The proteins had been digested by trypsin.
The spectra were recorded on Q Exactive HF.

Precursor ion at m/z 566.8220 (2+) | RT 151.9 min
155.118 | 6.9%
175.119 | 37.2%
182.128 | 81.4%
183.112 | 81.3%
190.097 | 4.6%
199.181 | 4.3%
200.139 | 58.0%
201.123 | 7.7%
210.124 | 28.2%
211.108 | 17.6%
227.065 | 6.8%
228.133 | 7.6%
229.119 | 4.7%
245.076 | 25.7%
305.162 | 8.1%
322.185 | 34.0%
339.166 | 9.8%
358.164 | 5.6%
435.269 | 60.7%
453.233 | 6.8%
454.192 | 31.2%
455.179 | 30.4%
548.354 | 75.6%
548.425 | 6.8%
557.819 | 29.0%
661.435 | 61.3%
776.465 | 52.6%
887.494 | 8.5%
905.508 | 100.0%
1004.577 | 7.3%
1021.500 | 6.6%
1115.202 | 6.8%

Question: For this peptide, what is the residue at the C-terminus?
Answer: Arginine, written R.

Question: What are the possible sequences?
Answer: QVEDIIIFR
Match confidence: confident

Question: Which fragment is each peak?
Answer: 905.51 = y7; 548.35 = y4; 661.44 = y5; 435.27 = y3; 200.14 = a2; 776.47 = y6; 175.12 = y1; 322.19 = y2; 454.19 = b4-H2O; 455.18 = b4-NH3; 557.82 = precursor-H2O++; 210.12 = b2-H2O; 245.08 = int ED; 211.11 = b2-NH3; 339.17 = b3-H2O; 887.49 = y7-H2O; 305.16 = y2-NH3; 201.12 = int VE-CO; 228.13 = b2; 1004.58 = y8; 227.07 = int ED-H2O; 229.12 = int VE

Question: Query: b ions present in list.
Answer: b2.

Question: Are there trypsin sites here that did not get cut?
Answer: Missed sites: 0.

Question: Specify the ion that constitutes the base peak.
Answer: Assignment for m/z 905.508: y7, i.e. the last 7 residues (EDIIIFR), charge 1+.